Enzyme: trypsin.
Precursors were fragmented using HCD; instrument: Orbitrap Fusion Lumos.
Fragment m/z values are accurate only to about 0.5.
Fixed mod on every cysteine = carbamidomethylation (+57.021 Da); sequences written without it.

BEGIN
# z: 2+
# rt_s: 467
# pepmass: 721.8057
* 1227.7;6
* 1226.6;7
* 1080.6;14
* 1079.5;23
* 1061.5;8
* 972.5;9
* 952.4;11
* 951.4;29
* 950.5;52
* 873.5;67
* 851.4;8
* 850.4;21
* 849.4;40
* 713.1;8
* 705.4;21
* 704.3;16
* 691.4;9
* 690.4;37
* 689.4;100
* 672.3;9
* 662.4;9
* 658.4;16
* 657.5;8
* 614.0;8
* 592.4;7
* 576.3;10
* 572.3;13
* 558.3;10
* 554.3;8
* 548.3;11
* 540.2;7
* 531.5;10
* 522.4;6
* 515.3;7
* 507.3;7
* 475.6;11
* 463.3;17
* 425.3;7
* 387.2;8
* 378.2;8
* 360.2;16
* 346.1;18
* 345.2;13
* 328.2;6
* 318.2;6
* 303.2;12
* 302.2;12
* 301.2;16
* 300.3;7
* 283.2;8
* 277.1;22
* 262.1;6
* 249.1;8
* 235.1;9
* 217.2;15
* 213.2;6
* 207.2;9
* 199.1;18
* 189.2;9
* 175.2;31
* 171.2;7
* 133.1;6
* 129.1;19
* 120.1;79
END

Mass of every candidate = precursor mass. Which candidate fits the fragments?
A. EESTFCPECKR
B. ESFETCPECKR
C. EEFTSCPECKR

The peptide is ESFETCPECKR (B).

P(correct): 99%
Labelled peaks: {"y1 +R": 175.2, "y2 +K": 303.2, "y3 +C": 463.3, "y4 +E": 592.4, "y5 +P": 689.4, "y5(2+)": 345.2, "y6 +C": 849.4, "y6(2+)": 425.3, "y7 +T": 950.5, "y8 +E": 1079.5, "y8(2+)": 540.2, "y9 +F": 1226.6, "y9(2+)": 614.0, "y10(2+) +S": 657.5, "b2 +ES": 217.2, "b7": 851.4, "y5-17": 672.3, "y8-18": 1061.5, "y8-18(2+)": 531.5, "b2-18": 199.1, "b3-18": 346.1, "b5-18": 576.3, "a2": 189.2, "precursor-18(2+)": 713.1, "F immonium": 120.1, "y5 iso1": 690.4, "y6 iso1": 850.4, "y7 iso1": 951.4, "y8 iso1": 1080.6, "y9 iso1": 1227.7}